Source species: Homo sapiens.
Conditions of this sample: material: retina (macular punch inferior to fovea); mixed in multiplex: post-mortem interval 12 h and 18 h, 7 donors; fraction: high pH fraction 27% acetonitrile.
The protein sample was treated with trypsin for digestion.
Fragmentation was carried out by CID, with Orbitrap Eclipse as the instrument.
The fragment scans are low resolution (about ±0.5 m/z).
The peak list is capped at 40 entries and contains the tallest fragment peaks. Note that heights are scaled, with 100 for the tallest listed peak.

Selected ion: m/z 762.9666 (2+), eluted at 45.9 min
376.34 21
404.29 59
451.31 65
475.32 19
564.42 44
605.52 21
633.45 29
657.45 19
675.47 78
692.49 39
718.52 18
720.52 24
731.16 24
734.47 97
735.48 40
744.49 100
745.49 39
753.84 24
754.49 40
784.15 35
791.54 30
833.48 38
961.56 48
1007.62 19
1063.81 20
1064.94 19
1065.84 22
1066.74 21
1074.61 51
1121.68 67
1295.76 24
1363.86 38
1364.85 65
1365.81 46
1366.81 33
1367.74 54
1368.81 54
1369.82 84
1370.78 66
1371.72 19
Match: [TMTpro]-VNSEVQLK[TMTpro], probability 99%
PTMs: a TMTpro tag on the N-terminus and a TMTpro tag on K8 | Chemical formula: C55[13C]14H119N13[15N]4O20 | Matched intensity: 40% | Bond coverage: 7 of 7 | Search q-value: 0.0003 | Source protein: Zinc finger protein 385A (ZNF385A, Q96PM9) | Protein positions: 270-277 | Organism: Homo sapiens | Precursor neutral mass: 1523.919 Da | Residues whose order the peaks leave open: none
What each peak is:
376.34 21 a1
404.29 59 b1
451.31 65 y1
475.32 19 ?
564.42 44 y2
605.52 21 b3
633.45 29 ?
657.45 19 ?
675.47 78 ?
692.49 39 y3
718.52 18 ?
720.52 24 ?
731.16 24 ?
734.47 97 b4
735.48 40 b4 13C
744.49 100 ?
745.49 39 ?
753.84 24 p-H2O^2
754.49 40 ?
784.15 35 ?
791.54 30 y4
833.48 38 b5
961.56 48 b6
1007.62 19 y6
1063.81 20 ?
1064.94 19 ?
1065.84 22 ?
1066.74 21 ?
1074.61 51 b7
1121.68 67 y7
1295.76 24 ?
1363.86 38 ?
1364.85 65 ?
1365.81 46 ?
1366.81 33 ?
1367.74 54 ?
1368.81 54 ?
1369.82 84 ?
1370.78 66 ?
1371.72 19 ?